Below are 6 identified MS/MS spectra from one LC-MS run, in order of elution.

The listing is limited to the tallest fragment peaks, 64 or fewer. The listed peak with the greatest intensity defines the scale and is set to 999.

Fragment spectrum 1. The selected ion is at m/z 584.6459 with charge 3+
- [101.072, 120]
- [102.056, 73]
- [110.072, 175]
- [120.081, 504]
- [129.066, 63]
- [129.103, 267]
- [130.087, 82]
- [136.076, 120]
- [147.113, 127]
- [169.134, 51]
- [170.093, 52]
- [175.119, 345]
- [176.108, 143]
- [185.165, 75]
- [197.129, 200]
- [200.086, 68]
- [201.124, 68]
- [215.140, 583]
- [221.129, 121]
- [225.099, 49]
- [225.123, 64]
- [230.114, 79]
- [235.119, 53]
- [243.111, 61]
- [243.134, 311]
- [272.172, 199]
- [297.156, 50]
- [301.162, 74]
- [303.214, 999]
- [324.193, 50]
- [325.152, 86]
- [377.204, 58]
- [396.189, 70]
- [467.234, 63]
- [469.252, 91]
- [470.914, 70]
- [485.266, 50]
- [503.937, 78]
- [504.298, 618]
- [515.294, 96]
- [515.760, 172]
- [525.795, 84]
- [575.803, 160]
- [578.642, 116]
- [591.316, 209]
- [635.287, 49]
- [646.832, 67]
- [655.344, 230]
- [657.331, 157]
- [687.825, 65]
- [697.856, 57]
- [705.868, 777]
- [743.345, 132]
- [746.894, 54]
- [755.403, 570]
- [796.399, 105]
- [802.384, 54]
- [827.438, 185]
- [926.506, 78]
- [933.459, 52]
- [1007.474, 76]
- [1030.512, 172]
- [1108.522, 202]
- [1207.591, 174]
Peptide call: ELVTQMIHREPDKR (almost certain, 99%)
Monoisotopic mass: 1750.9148 Da
Precursor error: +0.6 ppm
Backbone bonds with an ion: 9 of 13
Residues whose order the peaks leave open: E1-L2, H8-E10, P11-D12
Peak assignments: 101.072: Imm-Q; 102.056: a1; 110.072: Imm-H; 175.119: y1; 201.124: VT internal; 215.140: a2; 225.123: b2-H2O; 230.114: TQ internal; 243.134: b2; 303.214: y2; 324.193: b3-H2O; 469.252: y7^2; 470.914: y11^3; 503.937: y12^3; 515.294: y4; 525.795: y8^2; 578.642: parent-H2O^3; 591.316: y9^2; 646.832: y10-NH3^2; 655.344: y10^2; 705.868: y11^2; 746.894: y12-NH3^2; 755.403: y12^2

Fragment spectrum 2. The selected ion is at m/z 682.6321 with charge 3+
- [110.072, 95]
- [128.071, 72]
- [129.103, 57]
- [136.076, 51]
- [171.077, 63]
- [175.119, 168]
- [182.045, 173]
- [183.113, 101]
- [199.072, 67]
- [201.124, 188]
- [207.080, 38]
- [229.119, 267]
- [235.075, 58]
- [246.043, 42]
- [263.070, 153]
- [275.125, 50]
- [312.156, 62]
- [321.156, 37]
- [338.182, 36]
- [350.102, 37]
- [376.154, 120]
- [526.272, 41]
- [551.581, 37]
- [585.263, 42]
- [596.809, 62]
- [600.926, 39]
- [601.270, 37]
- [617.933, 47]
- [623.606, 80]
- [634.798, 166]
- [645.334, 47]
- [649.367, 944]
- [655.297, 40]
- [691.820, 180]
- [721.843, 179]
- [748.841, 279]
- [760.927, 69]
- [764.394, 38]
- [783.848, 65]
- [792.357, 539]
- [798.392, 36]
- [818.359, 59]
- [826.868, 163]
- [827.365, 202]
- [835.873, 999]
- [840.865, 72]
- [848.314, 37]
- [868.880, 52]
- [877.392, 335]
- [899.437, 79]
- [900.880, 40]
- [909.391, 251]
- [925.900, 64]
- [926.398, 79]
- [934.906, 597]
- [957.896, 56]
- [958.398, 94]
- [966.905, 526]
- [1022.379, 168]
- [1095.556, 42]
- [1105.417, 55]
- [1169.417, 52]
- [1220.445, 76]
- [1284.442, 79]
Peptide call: IDM(+15.99)SSNNGC(+57.02)MRDPTLYR (almost certain, 99%)
Monoisotopic mass: 2044.8765 Da
Precursor error: -1.0 ppm
Backbone bonds with an ion: 12 of 16
Residues whose order the peaks leave open: G8-C9, M10-R11, P13-L15
Peak assignments: 136.076: Imm-Y; 175.119: y1; 201.124: a2; 207.080: M(+15.99)S-CO internal; 229.119: b2; 235.075: M(+15.99)S internal; 263.070: DM(+15.99) internal; 312.156: b3-CH4SO; 321.156: y2-NH3; 338.182: y2; 350.102: DM(+15.99)S internal; 376.154: b3; 526.272: y8^2; 634.798: y10^2; 649.367: y5; 691.820: y11^2; 748.841: y12^2; 764.394: y6; 783.848: y13-NH3^2; 792.357: y13^2; 826.868: y14-H2O^2; 827.365: y14-NH3^2; 835.873: y14^2; 877.392: y15-CH4SO^2; 900.880: y15-NH3^2; 909.391: y15^2; 934.906: y16-CH4SO^2; 957.896: y16-H2O^2; 958.398: y16-NH3^2; 966.905: y16^2

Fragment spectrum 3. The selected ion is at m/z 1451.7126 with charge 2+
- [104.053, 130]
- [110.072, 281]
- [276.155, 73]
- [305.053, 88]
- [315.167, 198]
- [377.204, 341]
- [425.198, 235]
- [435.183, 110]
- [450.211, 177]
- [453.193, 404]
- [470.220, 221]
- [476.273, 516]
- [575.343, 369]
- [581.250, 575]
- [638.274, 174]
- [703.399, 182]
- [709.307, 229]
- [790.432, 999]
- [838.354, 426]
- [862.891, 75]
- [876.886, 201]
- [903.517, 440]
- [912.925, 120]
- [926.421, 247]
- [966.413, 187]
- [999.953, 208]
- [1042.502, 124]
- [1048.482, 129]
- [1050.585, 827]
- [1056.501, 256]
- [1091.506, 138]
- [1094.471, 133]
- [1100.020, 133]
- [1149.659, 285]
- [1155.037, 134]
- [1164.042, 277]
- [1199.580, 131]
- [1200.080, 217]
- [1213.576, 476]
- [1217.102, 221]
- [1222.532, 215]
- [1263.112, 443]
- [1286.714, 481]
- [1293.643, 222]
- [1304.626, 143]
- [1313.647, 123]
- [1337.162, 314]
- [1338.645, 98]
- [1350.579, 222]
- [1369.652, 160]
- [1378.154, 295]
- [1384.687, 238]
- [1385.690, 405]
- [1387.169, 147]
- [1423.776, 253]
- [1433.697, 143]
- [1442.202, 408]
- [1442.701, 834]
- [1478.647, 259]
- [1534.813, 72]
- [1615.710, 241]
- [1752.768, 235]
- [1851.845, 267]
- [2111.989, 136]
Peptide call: MPSHQGAEQQQQQHHVFISQVVTEK picked at isotope +1 (highly likely, 90%)
Monoisotopic mass: 2900.3988 Da
Backbone bonds with an ion: 24 of 24
Residues whose order the peaks leave open: none
Peak assignments: 104.053: Imm-M; 110.072: Imm-H; 276.155: y2; 315.167: SQV internal; 377.204: y3; 425.198: a4; 435.183: b4-H2O; 450.211: PSHQ internal; 453.193: b4; 476.273: y4; 575.343: y5; 581.250: b5; 638.274: b6; 703.399: y6; 709.307: b7; 790.432: y7; 838.354: b8; 876.886: b15^2; 903.517: y8; 926.421: b16^2; 966.413: b9; 999.953: b17^2; 1050.585: y9; 1056.501: b18^2; 1091.506: b19-NH3^2; 1094.471: b10; 1100.020: b19^2; 1149.659: y10; 1155.037: b20-H2O^2; 1164.042: b20^2; 1213.576: b21^2; 1222.532: b11; 1263.112: b22^2; 1286.714: y11; 1293.643: y22^2; 1304.626: b23-H2O^2; 1313.647: b23^2; 1337.162: y23^2; 1350.579: b12; 1369.652: b24-NH3^2; 1378.154: b24^2; 1385.690: y24^2; 1423.776: y12; 1442.202: parent-H2O^2; 1442.701: parent-NH3^2; 1478.647: b13; 1534.813: y13-NH3; 1615.710: b14; 1752.768: b15; 1851.845: b16; 2111.989: b18

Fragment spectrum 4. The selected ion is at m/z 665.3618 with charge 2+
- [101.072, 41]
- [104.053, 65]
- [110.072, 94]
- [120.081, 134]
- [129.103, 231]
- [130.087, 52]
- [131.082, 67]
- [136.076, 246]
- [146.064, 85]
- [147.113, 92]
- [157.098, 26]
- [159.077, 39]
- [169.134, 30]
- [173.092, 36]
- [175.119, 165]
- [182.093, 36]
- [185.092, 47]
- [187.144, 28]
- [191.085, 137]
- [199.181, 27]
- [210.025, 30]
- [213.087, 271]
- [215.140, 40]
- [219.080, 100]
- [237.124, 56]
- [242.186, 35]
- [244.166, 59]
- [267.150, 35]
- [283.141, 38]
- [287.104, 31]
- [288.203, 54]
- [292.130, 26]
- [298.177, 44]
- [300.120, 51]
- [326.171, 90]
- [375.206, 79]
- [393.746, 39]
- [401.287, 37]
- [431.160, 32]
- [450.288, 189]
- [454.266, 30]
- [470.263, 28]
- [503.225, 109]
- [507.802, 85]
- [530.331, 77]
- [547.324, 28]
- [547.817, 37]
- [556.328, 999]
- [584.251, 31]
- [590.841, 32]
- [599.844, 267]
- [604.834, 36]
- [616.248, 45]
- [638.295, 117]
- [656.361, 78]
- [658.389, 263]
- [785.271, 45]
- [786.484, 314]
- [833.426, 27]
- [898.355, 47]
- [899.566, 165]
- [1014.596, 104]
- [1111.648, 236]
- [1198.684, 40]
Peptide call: MSPDIKQELLR (almost certain, 99%)
Monoisotopic mass: 1328.7122 Da
Precursor error: -2.4 ppm
Backbone bonds with an ion: 10 of 10
Residues whose order the peaks leave open: none
Peak assignments: 101.072: Imm-Q; 104.053: Imm-M; 157.098: SP-CO internal; 175.119: y1; 185.092: SP internal; 191.085: a2; 213.087: PD internal; 219.080: b2; 242.186: IK internal; 288.203: y2; 300.120: SPD internal; 326.171: PDI internal; 393.746: y6^2; 401.287: y3; 431.160: b4; 450.288: y7^2; 454.266: PDIK internal; 507.802: y8^2; 530.331: y4; 547.324: y9-H2O^2; 547.817: y9-NH3^2; 556.328: y9^2; 590.841: y10-H2O^2; 599.844: y10^2; 656.361: parent-H2O^2; 658.389: y5; 786.484: y6; 899.566: y7; 1014.596: y8; 1111.648: y9; 1198.684: y10

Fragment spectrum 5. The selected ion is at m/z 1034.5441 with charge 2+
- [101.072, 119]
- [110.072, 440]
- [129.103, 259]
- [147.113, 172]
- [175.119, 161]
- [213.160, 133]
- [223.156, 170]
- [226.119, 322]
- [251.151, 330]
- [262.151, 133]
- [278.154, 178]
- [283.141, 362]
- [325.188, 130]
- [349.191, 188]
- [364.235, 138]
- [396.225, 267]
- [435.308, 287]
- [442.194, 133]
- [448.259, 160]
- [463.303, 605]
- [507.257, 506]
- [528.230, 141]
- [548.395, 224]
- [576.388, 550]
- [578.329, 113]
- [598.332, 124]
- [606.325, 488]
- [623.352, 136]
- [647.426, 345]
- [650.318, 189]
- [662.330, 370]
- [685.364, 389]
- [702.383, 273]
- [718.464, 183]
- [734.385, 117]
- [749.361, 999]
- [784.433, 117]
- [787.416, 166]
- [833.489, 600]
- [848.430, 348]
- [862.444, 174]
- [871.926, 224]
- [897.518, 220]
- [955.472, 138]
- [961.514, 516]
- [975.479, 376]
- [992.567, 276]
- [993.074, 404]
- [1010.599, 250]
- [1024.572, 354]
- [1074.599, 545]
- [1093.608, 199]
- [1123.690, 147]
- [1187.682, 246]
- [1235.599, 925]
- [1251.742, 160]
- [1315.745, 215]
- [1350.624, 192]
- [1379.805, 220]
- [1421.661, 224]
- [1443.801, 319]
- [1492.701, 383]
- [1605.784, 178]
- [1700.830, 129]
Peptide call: VLLHLAADPYPEVSDVAMK (almost certain, 99%)
Monoisotopic mass: 2067.0711 Da
Precursor error: +1.2 ppm
Backbone bonds with an ion: 13 of 18
Residues whose order the peaks leave open: V1-L2, P9-Y10, P11-V13, S14-D15
Peak assignments: 110.072: Imm-H; 129.103: y1-H2O; 147.113: y1; 213.160: b2; 278.154: y2; 349.191: y3; 364.235: LLH internal; 435.308: a4; 448.259: y4; 463.303: b4; 528.230: PEVSD internal; 548.395: a5; 576.388: b5; 647.426: b6; 650.318: y6; 718.464: b7; 833.489: b8; 871.926: y16^2; 975.479: y9; 1093.608: b10; 1235.599: y11; 1350.624: y12; 1421.661: y13; 1492.701: y14; 1605.784: y15

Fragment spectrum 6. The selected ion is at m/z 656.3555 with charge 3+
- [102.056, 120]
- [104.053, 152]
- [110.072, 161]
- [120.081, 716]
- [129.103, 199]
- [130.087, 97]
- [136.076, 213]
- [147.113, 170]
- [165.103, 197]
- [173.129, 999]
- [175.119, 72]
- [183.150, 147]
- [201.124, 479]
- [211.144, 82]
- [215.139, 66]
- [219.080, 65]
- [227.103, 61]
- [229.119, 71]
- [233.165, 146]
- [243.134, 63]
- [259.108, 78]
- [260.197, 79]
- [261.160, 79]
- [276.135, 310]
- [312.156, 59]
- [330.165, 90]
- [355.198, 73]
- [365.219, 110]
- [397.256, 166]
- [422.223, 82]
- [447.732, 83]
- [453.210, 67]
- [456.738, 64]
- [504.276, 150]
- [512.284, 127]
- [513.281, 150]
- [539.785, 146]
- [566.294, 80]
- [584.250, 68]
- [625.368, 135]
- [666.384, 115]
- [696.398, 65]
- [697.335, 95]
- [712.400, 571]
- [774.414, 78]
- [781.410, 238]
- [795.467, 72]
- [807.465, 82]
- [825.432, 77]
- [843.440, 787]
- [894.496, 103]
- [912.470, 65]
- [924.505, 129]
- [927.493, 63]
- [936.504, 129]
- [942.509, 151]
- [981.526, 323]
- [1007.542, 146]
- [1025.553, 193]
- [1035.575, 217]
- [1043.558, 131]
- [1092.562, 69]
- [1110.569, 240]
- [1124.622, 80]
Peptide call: LPEKLDVETVMSIDHLK (almost certain, 99%)
Monoisotopic mass: 1966.0445 Da
Precursor error: +0.1 ppm
Backbone bonds with an ion: 13 of 16
Residues whose order the peaks leave open: E3-D6
Peak assignments: 102.056: Imm-E; 104.053: Imm-M; 110.072: Imm-H; 129.103: y1-H2O; 130.087: y1-NH3; 147.113: y1; 183.150: a2; 211.144: b2; 260.197: y2; 312.156: VET-H2O internal; 330.165: VET internal; 355.198: PEK internal; 397.256: y3; 422.223: y7^2; 453.210: SIDH internal; 504.276: b9-H2O^2; 512.284: y4; 513.281: b9^2; 625.368: y5; 696.398: b6; 712.400: y6; 795.467: b7; 825.432: y7-H2O; 843.440: y7; 924.505: b8; 927.493: y16^2; 942.509: y8; 1007.542: b9-H2O; 1025.553: b9; 1043.558: y9; 1124.622: b10

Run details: organism=Homo sapiens. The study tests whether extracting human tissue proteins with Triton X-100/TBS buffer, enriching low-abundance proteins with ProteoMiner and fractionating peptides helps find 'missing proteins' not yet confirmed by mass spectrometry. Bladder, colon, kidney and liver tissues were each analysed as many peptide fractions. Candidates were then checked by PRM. Recorded for this sample: material: bladder tissue; method: LC-MS/MS, Q Exactive HF. Protease: trypsin. MS2 fragmentation method: HCD.